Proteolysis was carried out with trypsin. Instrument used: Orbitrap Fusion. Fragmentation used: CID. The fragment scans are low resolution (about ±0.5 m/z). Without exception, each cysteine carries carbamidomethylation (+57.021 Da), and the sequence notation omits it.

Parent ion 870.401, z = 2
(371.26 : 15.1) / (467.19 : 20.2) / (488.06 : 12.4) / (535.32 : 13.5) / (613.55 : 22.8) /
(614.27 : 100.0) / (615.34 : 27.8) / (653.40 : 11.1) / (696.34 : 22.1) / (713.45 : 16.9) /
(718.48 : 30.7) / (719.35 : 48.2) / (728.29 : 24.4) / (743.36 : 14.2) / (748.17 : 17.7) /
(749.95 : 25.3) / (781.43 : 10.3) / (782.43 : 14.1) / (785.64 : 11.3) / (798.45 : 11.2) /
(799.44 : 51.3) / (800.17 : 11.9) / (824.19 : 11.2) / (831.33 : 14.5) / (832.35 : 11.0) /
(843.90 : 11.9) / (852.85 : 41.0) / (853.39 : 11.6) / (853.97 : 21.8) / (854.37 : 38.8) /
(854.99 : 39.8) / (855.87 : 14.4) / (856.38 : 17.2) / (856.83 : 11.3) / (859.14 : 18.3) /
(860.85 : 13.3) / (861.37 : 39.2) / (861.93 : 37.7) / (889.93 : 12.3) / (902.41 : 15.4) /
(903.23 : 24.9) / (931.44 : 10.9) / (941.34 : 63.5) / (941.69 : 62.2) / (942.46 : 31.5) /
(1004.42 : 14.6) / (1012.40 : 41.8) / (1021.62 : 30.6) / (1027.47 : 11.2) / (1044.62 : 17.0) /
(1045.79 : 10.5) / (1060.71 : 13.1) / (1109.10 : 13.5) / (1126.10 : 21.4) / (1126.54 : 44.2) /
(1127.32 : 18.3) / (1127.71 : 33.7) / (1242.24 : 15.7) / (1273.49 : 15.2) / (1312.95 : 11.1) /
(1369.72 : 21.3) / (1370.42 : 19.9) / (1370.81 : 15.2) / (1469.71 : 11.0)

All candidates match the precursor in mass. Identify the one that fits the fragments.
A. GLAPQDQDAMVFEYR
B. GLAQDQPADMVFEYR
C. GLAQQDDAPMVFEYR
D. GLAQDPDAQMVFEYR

C, which is GLAQQDDAPMVFEYR.

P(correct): 99%
Peak labels: y3 (467.19), y4 (614.27), y4 iso1 (615.34), y5-NH3 (696.34), y5 (713.45), b7 (728.29), y12++ (749.95), b8-H2O (781.43), b8-NH3 (782.43), y13++ (785.64), b8 (799.44), p-H2O++ (861.37), y7 (941.34), y8 (1012.40), b10 (1027.47), b11 (1126.54), b12 (1273.49), y11 (1370.42)